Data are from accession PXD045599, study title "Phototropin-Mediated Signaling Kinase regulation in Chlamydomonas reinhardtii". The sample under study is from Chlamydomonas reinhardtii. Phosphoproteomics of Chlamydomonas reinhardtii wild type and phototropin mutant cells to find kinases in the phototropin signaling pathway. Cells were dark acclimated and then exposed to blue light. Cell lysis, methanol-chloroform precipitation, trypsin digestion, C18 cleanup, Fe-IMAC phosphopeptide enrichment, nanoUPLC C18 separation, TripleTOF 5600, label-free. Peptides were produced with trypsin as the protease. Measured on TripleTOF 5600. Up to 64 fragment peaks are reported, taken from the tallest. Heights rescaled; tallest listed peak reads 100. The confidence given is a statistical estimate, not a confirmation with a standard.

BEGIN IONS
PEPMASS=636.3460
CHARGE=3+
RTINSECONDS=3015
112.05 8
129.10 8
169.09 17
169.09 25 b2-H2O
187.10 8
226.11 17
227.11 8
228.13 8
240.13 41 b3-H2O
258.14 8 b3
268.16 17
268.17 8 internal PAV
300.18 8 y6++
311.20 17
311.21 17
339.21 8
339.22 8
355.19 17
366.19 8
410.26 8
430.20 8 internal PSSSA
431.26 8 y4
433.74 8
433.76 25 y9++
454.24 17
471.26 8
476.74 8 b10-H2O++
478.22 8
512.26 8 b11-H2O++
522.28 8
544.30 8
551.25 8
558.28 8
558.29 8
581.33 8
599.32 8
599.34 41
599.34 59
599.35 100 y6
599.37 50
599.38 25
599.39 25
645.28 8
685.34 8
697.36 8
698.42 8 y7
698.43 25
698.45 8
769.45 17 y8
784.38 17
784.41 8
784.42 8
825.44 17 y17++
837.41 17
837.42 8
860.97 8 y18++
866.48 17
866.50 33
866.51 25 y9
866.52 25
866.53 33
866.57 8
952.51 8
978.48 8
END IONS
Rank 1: VSAPEKPSSSAPAVPAGLNK
ID confidence: 90%
PTMs: none
Formula: C83H139N23O28
Calculated mass: 1906.0160 Da
Precursor mass error: +0.1 ppm
Backbone bonds with an ion: 7 of 19
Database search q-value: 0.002
Protein: dihydroxy-acid dehydratase (CHLRE_03g206600v5, A8IX80)
Residues: 30-49
Precursor neutral mass: 1906.016 Da
Termini: one end was not made by the enzyme